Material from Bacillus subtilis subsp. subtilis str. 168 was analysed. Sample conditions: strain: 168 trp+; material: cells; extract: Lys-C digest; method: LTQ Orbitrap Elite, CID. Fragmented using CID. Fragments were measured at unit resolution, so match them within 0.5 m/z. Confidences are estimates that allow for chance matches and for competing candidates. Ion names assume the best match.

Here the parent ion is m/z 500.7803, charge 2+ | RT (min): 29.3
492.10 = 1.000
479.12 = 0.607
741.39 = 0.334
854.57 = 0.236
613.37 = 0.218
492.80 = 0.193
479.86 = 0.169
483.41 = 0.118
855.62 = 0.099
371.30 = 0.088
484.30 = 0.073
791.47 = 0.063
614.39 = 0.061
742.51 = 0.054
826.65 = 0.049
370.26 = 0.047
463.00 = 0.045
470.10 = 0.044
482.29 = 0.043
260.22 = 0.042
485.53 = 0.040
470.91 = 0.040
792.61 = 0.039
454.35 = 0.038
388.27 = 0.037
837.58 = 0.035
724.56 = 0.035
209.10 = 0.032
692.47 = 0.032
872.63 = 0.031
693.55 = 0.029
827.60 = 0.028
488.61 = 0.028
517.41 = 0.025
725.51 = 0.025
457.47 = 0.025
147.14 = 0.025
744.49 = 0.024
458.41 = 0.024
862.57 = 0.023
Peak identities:
492.10: precursor-H2O++
741.39: b6
854.57: b7
613.37: b5
855.62: b7 13C
371.30: b3 or y3-NH3
484.30: b4
614.39: b5 13C
742.51: b6 13C
370.26: y3-H2O
260.22: y2
388.27: y3
517.41: y4
147.14: y1
744.49: y6
Call: (+43.01)-GRNLEQLK (0.85)
Formula: C41H73N15O14 | Error: -0.1 ppm | Matched intensity: 56% | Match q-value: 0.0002